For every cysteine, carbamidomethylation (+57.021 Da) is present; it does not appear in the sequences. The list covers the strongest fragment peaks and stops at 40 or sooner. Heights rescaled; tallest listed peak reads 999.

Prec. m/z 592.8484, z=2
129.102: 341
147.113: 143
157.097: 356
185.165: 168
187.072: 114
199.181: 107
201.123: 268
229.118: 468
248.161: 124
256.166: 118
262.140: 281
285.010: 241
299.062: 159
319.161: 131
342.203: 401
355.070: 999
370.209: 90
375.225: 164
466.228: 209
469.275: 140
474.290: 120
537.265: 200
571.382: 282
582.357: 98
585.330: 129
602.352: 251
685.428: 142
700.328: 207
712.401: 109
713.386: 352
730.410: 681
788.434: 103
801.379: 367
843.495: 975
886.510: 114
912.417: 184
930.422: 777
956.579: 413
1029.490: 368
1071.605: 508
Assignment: LDILQQVIDK
Certainty: high
Also possible: none in contention
Chemical formula: C53H93N13O17
Mass error: +0.9 ppm
Share of listed intensity explained: 51%
Cleavages seen: 9 of 9
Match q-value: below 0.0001
Protein match: Unconventional prefoldin RPB5 interactor 1 (LOC113496664, A0A7E5VTT4)
Taxon: Trichoplusia ni
Observed mass: 1183.682 Da
Stretches of unproven order: none
Assigned peaks:
129.102: 341 (y1-H2O)
147.113: 143 (y1)
157.097: 356 (n/a)
185.165: 168 (n/a)
187.072: 114 (n/a)
199.181: 107 (n/a)
201.123: 268 (a2)
229.118: 468 (b2)
248.161: 124 (n/a)
256.166: 118 (n/a)
262.140: 281 (y2)
285.010: 241 (n/a)
299.062: 159 (n/a)
319.161: 131 (n/a)
342.203: 401 (b3)
355.070: 999 (n/a)
370.209: 90 (internal LQQ)
375.225: 164 (y3)
466.228: 209 (n/a)
469.275: 140 (internal LQQV)
474.290: 120 (y4)
537.265: 200 (n/a)
571.382: 282 (n/a)
582.357: 98 (n/a)
585.330: 129 (y5-NH3)
602.352: 251 (y5)
685.428: 142 (n/a)
700.328: 207 (n/a)
712.401: 109 (y6-H2O)
713.386: 352 (y6-NH3)
730.410: 681 (y6)
788.434: 103 (n/a)
801.379: 367 (n/a)
843.495: 975 (y7)
886.510: 114 (n/a)
912.417: 184 (n/a)
930.422: 777 (n/a)
956.579: 413 (y8)
1029.490: 368 (n/a)
1071.605: 508 (y9)

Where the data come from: The study's record names Spodoptera frugiperda and Trichoplusia ni. Conditions of this sample: strain: High Five; material: cells; extract: tryptic peptides, high pH reversed-phase prefractionated; method: MaxQuant Andromeda peak list, HCD FTMS. Proteolysis: trypsin. The software merged each recognised isotope cluster into one peak at charge 1.